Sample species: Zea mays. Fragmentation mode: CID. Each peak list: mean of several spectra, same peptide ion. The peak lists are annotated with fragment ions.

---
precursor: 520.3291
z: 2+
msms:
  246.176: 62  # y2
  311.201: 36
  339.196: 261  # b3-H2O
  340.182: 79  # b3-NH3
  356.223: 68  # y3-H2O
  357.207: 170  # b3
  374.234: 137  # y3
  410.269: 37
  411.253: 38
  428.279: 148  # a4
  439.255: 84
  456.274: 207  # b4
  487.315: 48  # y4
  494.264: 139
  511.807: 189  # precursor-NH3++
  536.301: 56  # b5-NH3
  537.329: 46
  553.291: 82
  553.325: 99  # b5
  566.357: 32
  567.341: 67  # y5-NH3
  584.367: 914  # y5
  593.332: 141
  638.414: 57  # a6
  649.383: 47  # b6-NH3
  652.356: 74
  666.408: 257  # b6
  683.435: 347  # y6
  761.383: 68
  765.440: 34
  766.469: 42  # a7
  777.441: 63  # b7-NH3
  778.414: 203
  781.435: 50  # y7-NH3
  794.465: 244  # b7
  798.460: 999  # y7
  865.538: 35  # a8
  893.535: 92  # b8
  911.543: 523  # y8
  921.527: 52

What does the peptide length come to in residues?
The peptide is 9 residues long.

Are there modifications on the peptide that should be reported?
None.

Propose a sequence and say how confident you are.
KIDVPIQVK, very strong, 99%